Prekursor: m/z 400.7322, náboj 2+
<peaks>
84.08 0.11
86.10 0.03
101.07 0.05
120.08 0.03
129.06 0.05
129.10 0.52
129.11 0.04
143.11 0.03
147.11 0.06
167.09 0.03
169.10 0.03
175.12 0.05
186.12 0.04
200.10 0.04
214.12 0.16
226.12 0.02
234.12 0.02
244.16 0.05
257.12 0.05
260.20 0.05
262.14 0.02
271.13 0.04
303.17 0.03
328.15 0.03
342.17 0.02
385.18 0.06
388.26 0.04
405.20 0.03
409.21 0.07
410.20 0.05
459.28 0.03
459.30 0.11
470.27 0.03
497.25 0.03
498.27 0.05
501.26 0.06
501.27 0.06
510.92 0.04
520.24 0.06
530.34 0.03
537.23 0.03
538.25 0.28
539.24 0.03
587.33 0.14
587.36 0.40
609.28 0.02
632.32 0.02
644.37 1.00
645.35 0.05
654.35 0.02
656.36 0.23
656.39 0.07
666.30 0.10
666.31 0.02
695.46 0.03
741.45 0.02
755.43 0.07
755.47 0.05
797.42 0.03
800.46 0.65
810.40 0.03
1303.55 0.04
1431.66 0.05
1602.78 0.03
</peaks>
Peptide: [Carbamidomethyl]-VGGAAQIK 75%; another sequence or form 25%
Fragment assignments: 644.37 y(7) | 800.46 parent | 129.10 a(1) | 587.36 y(6) | 214.12 b(2) | 459.30 y(4) | 147.11 y(1) | 260.20 y(2) | 129.06 int(GA) | 101.07 imm(Q) | 388.26 y(3) | 186.12 a(2) | 530.34 y(5) | 86.10 imm(L/I) | 654.35 b(7)

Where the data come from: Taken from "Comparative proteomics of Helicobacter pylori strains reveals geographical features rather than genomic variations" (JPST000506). The protein sample was treated with trypsin for digestion.